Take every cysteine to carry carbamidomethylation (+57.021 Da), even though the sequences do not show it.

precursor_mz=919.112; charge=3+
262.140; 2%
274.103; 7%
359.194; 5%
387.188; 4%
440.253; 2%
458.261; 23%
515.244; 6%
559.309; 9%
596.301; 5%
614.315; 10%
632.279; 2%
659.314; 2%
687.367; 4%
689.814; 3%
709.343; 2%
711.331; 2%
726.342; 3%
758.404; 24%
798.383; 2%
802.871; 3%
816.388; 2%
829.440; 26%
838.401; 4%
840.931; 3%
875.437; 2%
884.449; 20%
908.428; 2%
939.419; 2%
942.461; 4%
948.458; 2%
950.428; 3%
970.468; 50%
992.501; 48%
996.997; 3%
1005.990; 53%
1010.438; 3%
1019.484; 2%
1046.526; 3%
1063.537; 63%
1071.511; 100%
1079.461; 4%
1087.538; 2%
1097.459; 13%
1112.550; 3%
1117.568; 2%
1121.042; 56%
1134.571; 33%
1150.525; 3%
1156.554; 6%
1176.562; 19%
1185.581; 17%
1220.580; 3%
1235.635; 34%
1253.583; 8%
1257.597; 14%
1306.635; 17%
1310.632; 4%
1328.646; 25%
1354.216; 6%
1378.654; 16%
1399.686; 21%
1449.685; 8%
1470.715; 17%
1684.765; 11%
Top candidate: unknown

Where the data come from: Taxonomy: Clavibacter nebraskensis NCPPB 2581. Sample conditions: material: bacterial secretome; strain: DOAB232 (weakly aggressive); medium: tomato xylem sap (non-host). For digestion, trypsin was used. Analysis was carried out on Q Exactive.